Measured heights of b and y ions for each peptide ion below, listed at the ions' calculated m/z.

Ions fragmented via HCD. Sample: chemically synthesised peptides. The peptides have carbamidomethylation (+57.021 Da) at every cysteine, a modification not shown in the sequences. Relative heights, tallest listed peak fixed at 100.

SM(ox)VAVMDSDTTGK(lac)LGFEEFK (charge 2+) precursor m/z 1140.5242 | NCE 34
147.1128 13 y1
235.0747 100 b2
294.1812 28 y2
334.1431 92 b3
405.1802 75 b4
423.2238 11 y3
504.2487 14 b5
552.2664 14 y4
699.3348 14 y5
756.3563 66 y6
869.4404 38 y7
1069.5564 10 y8
1126.5779 25 y9
1227.6256 16 y10
1328.6732 21 y11
1443.7002 9 y12
1530.7322 23 y13
1645.7592 26 y14
1776.7997 26 y15

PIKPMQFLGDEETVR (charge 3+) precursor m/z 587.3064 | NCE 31
175.1190 14 y1
188.1212 1 y3++
211.1441 9 b2
284.1698 1 b5++
339.2391 5 b3
348.1991 2 b6++
374.6772 1 y6++
375.2350 10 y3
403.1880 1 y7++
421.7333 11 b7++
459.7300 2 y8++
478.2753 6 b8++
504.2776 18 y4
506.7860 1 b9++
533.2642 1 y9++
564.2995 1 b10++
567.3323 3 b5
633.3203 20 y5
662.8137 1 y11++
695.3909 6 b6
711.3401 2 y12++
748.3472 14 y6
775.3876 9 y13++
805.3687 100 y7
831.9296 2 y14++
842.4593 10 b7
918.4527 21 y8
955.5434 1 b8
1012.5648 1 b9
1065.5211 10 y9
1127.5918 1 b10
1193.5797 1 y10
1324.6201 1 y11
1421.6730 2 y12

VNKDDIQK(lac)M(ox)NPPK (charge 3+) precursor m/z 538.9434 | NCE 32
147.1128 77 y1
171.1128 9 y3++
214.1186 13 b2
228.1343 3 y4++
244.1656 53 y2
286.6374 9 b5++
341.2183 100 y3
342.2136 26 b3
401.7100 5 y6++
407.2087 2 b7++
455.2613 16 y4
522.2813 14 y8++
572.2675 27 b5
579.7948 1 y9++
580.7844 1 b9++
602.2966 28 y5
637.3083 1 y10++
637.8059 1 b10++
685.3515 12 b6
701.3558 13 y11++
758.3772 24 y12++
802.4128 45 y6
813.4101 12 b7
930.4713 9 y7
1013.5262 4 b8
1043.5554 3 y8
1158.5823 3 y9
1273.6093 4 y10
1274.6045 4 b10

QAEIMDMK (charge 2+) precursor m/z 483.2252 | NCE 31
147.1128 97 y1
200.1030 14 b2
262.6140 3 y4++
278.1533 100 y2
319.1560 5 y5++
329.1456 46 b3
393.1802 50 y3
524.2207 63 y4
573.2701 1 b5
637.3048 78 y5
819.3375 1 b7
837.3845 4 y7